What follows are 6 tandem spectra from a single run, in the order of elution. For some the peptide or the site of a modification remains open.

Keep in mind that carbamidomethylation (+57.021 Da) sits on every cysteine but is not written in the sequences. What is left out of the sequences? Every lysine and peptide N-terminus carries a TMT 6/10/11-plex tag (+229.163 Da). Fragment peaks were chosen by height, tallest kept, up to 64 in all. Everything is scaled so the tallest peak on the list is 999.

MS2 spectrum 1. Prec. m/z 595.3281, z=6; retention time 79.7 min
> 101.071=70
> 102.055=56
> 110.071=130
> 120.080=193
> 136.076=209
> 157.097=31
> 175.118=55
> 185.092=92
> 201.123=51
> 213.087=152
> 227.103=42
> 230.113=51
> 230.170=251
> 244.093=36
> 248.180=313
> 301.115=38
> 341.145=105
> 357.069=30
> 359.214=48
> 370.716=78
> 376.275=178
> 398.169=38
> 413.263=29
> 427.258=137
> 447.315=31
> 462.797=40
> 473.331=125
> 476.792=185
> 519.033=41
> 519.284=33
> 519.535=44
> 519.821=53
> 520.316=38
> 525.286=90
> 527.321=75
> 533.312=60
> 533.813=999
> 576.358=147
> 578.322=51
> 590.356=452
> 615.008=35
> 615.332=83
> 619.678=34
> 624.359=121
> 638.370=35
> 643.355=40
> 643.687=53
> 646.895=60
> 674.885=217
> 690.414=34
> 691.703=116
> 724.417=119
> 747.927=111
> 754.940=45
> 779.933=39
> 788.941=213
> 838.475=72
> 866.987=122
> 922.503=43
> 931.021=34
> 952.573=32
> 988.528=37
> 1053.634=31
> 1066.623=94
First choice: RPQELVNLLSDPDQGVEVTGHFETAKAR selected as M+2 (90%)
Formula: C150[13C]8H256N42[15N]2O49
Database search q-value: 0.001
Neutral mass: 3565.925 Da (M+2 peak)
Identified fragments:
175.118,y1 +R
370.716,b4²⁺
427.258,b5²⁺ +L
952.573,b6 +V
476.792,b6²⁺
1066.623,b7 +N
533.813,b7²⁺
590.356,b8²⁺ +L
646.895,b9²⁺ +L
690.414,b10²⁺ +S
747.927,b11²⁺ +D
301.115,int(DQG)
341.145,int(PDQ)
398.169,int(PDQG)
101.071,Q immonium
102.055,E immonium
110.071,H immonium
120.080,F immonium
230.170,intact tag

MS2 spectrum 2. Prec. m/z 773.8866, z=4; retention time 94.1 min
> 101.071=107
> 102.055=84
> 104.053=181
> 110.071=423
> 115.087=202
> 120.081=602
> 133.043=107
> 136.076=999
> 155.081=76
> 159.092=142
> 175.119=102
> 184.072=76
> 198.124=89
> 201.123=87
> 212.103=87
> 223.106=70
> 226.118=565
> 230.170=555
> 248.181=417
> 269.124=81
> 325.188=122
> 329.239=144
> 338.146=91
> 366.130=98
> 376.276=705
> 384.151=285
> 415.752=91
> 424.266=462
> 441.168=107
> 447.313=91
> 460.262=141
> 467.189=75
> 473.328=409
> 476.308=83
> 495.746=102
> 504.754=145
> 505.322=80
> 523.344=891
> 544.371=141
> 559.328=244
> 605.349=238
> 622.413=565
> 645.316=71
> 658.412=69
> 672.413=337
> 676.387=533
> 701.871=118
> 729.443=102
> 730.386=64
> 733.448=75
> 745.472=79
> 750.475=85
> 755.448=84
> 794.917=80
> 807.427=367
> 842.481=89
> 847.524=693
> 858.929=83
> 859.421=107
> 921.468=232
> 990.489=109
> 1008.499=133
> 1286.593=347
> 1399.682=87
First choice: VFEAMNSYDLGCGP(ox)GGGDTAPQVFK selected as M+1 (90%)
Formula: C130[13C]8H209N31[15N]2O43S2
Neutral mass: 3091.517 Da (M+1 peak)
Identified fragments:
376.276,y1 +K
523.344,y2 +F
622.413,y3 +V
750.475,y4 +Q
847.524,y5 +P
424.266,y5²⁺
329.239,b1 +V
476.308,b2 +F
605.349,b3 +E
676.387,b4 +A
807.427,b5 +M
921.468,b6 +N
1008.499,b7 +S
1286.593,b9 +YD
1399.682,b10 +L
733.448,y4-NH3
415.752,y5-NH3²⁺
990.489,b7-H2O
198.124,int(PQ-CO)
226.118,int(PQ)
325.188,int(PQV)
366.130,int(SYD)
101.071,Q immonium
102.055,E immonium
104.053,M immonium
120.081,F immonium
133.043,C(cam) immonium
136.076,Y immonium
230.170,intact tag

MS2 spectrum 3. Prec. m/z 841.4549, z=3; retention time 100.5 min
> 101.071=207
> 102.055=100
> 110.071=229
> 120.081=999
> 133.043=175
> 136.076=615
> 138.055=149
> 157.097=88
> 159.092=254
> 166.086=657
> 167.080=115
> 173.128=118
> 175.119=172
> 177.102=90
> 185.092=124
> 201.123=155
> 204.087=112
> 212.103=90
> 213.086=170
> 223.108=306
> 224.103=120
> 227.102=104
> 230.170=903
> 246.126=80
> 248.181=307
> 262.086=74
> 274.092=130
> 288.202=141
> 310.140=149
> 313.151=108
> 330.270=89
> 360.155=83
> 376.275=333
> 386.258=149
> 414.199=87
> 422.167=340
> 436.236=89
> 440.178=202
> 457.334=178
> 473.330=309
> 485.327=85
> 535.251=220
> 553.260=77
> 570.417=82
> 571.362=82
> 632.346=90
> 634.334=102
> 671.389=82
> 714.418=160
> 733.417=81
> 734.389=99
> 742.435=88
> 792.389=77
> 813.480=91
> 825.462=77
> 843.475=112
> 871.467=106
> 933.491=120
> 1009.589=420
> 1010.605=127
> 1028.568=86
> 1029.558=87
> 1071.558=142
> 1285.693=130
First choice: ALQEATYQTPDFIVPLTDLR selected as M+2 (60%) or ALQEATYQ(deam)TPDFIVPLTDLR selected as M+1 (15%)
Neutral mass: 2521.343 Da (M+2 peak)
Identified fragments, taking the likeliest candidate:
175.119,y1 +R
288.202,y2 +L
714.418,y6
813.480,y7 +V
1285.693,y11
671.389,b4
742.435,b5 +A
843.475,b6 +T
825.462,b6-H2O
360.155,int(PDF)
101.071,Q immonium
102.055,E immonium
120.081,F immonium
136.076,Y immonium
230.170,intact tag

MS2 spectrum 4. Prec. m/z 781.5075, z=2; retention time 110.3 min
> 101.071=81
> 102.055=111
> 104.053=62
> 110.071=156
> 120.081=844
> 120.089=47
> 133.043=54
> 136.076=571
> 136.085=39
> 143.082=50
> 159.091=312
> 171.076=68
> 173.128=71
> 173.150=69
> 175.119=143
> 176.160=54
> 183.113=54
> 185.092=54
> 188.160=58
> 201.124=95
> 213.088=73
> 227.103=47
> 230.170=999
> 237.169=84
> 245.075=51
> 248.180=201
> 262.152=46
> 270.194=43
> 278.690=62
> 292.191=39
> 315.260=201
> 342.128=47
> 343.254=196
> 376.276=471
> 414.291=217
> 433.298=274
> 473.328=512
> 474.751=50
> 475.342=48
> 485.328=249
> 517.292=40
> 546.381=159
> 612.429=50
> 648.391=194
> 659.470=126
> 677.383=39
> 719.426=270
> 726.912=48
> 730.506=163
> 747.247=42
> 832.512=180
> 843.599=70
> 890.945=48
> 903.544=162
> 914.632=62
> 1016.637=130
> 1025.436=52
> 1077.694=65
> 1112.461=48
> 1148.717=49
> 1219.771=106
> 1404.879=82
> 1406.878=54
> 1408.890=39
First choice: IAAYALALLGK (99%)
Formula: C69[13C]8H130N14[15N]2O17
Precursor error: -0.3 ppm
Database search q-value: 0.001
Neutral mass: 1561.000 Da
Termini: one end was not made by the enzyme
Identified fragments:
376.276,y1 +K
433.298,y2 +G
546.381,y3 +L
659.470,y4 +L
730.506,y5 +A
843.599,y6 +L
914.632,y7 +A
1077.694,y8 +Y
1148.717,y9 +A
1219.771,y10 +A
343.254,b1 +I
414.291,b2 +A
485.328,b3 +A
648.391,b4 +Y
719.426,b5 +A
832.512,b6 +L
903.544,b7 +A
1016.637,b8 +L
315.260,a1
143.082,int(AA)
136.076,Y immonium
230.170,intact tag

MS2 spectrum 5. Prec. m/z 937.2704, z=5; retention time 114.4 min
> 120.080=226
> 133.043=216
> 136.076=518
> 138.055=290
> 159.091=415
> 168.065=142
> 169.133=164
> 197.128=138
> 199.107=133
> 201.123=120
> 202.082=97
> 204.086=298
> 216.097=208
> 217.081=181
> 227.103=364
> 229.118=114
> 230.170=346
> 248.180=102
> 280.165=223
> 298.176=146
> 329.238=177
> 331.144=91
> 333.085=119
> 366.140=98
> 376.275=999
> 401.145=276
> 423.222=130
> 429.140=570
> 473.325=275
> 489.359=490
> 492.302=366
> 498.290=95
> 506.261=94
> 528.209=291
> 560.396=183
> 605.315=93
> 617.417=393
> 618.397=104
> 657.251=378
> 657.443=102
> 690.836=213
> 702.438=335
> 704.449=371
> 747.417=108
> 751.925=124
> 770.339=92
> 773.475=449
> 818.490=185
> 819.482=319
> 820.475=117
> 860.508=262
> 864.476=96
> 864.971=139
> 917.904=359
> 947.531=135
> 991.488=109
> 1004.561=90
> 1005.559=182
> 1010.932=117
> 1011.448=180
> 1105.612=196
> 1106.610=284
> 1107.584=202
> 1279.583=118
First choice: SPFLVEQFQEYFLGGLEDMAFWSTNIYHLTSYM(ox)LK selected as M+3 (15%) or SPFLVEQFQEYFLGGLEDMAFWSTN(deam)IYHLTSYM(ox)LK selected as M+2 (5%) or SPFLVEQFQ(deam)EYFLGGLEDMAFWSTNIYHLTSYM(ox)LK selected as M+2 (5%) or SPFLVEQ(deam)FQEYFLGGLEDMAFWSTNIYHLTSYM(ox)LK selected as M+2 (5%)
Neutral mass: 4681.316 Da (M+3 peak)
Identified fragments, taking the likeliest candidate:
376.275,y1 +K
489.359,y2 +L
864.971,y12²⁺
773.475,b5
120.080,F immonium
136.076,Y immonium
159.091,W immonium
230.170,intact tag

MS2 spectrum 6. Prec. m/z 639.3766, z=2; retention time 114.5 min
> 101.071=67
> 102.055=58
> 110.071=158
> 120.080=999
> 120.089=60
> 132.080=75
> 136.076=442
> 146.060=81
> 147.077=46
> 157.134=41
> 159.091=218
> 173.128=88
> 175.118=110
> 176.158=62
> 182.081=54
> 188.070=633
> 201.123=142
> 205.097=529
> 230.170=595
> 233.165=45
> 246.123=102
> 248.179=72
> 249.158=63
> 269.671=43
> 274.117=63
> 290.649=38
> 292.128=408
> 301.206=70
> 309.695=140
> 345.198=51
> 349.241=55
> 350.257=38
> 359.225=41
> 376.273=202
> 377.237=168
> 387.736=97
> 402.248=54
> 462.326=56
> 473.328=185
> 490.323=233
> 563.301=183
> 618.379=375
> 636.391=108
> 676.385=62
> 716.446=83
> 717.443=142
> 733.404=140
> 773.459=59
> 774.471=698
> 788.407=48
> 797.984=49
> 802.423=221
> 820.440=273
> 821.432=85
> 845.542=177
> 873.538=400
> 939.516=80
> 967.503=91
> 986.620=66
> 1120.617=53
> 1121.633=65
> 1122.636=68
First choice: FIQVGVISW (99%)
Formula: C60[13C]4H97N12[15N]O14
Precursor error: +0.3 ppm
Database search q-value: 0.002
Neutral mass: 1276.739 Da
Termini: one end was not made by the enzyme
Identified fragments:
205.097,y1 +W
292.128,y2 +S
377.237,b1 +F
490.323,b2 +I
618.379,b3 +Q
717.443,b4 +V
774.471,b5 +G
873.538,b6 +V
986.620,b7 +I
274.117,y2-H2O
349.241,a1
462.326,a2
845.542,a6
173.128,int(IS-CO)
201.123,int(IS)
101.071,Q immonium
120.080,F immonium
159.091,W immonium
230.170,intact tag

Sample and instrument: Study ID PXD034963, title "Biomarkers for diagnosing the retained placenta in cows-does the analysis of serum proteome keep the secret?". In terms of species, the sample is from Bos taurus. The study asked whether the serum proteome of dairy cows reveals biomarkers of retained placenta. Serum collected 12-24 h after calving from 9 cows with retained placenta and 6 with physiologic puerperium was compared by TMT-labelled LC-MS/MS, with each run holding five samples plus a pooled internal standard. Conditions of this sample: material: serum; time: 12-24 h after calving; mixed groups: retained placenta and physiologic puerperium samples plus pooled internal standard. Digestion of the proteins employed trypsin. What were the spectra measured on? Q Exactive.